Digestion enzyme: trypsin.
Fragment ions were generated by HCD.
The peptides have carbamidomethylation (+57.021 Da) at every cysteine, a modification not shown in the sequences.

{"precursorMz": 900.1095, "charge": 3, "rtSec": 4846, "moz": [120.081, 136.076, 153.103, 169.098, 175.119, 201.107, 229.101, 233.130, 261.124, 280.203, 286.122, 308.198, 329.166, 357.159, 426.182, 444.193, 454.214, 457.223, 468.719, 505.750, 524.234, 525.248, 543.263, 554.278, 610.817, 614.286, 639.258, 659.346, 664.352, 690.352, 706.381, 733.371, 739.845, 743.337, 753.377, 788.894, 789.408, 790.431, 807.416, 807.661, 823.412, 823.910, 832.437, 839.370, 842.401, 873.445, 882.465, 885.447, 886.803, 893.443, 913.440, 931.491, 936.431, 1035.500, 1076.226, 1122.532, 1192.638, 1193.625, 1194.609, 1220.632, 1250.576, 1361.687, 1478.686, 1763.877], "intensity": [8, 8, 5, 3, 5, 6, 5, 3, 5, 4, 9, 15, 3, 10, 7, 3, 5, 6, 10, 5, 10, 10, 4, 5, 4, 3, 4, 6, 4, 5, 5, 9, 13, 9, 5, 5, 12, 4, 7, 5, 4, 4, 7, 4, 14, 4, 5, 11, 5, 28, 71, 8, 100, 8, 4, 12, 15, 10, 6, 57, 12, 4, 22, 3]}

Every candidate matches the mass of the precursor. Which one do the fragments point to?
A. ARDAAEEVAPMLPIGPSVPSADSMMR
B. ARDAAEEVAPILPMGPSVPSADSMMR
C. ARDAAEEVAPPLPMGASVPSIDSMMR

C: ARDAAEEVAPPLPMGASVPSIDSMMR.

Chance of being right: 99%
Fragment annotation: 169.098: internal AP, 175.119: y(1), 201.107: internal PM-CO, 229.101: internal PM, 286.122: internal PMG, 308.198: internal PPL, 357.159: internal PMGA, 444.193: internal PMGAS, 457.223: b(9)^2, 468.719: y(8)^2, 505.750: b(10)^2, 524.234: y(4), 543.263: internal PMGASV, 554.278: b(11)^2, 610.817: b(12)^2, 614.286: b(6), 639.258: y(5), 659.346: b(13)^2, 739.845: y(14)^2, 743.337: b(7), 753.377: b(15)^2, 788.894: b(16)^2, 823.412: b(17)-H2O^2, 823.910: b(17)-H2O^2+i, 839.370: y(7), 842.401: b(8), 885.447: a(9), 893.443: y(17)^2, 913.440: b(9), 936.431: y(8), 1035.500: y(9), 1122.532: y(10), 1192.638: a(12), 1220.632: b(12), 1478.686: y(14)